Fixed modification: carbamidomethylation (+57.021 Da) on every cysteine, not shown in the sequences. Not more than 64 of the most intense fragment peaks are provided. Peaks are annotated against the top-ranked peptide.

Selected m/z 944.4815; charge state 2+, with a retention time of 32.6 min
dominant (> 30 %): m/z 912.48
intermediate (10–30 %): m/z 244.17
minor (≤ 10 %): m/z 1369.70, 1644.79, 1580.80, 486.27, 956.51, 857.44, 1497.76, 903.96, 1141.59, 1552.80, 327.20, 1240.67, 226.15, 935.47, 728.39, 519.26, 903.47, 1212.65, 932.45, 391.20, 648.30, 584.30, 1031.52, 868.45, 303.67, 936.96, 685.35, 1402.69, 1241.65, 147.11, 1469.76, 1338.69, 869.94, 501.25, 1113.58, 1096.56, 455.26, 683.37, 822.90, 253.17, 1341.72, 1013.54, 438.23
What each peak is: y1 at 147.11, y2-18 at 226.15, y2 at 244.17, b2-17 at 253.17, y3-64 at 327.20, y3 at 391.20, y4-64 at 455.26, b4 at 486.27, y4-18 at 501.25, y4 at 519.26, y5-64 at 584.30, y5 at 648.30, y6-64 at 683.37, b12(2+) at 685.35, b6 at 728.39, b14(2+) at 822.90, b7 at 857.44, prec-64(2+) at 912.48, y8 at 932.45, prec-18(2+) at 935.47, b8 at 956.51, b9 at 1013.54, y9 at 1031.52, y10-64 at 1096.56, b10 at 1141.59, y12-64 at 1338.69, b12 at 1369.70, y12 at 1402.69, a13 at 1469.76, b13 at 1497.76, b14-64 at 1580.80, b14 at 1644.79
First choice: LRTDLEEVGQVEQM(ox)PK 99%
Modifications: oxidation on M14; Theoretical neutral mass: 1886.9408 Da; Bond coverage: 11 of 15; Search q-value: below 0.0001; Observed mass: 1886.948 Da; Residues the ladder does not order: L1-D4, L5-E6

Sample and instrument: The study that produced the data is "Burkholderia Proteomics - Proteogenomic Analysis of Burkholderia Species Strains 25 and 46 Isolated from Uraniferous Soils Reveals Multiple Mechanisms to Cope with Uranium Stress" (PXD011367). Material from Burkholderia sp. H5.7(2011) was analysed. The protease here was trypsin. Measurements were performed with Q Exactive as the instrument.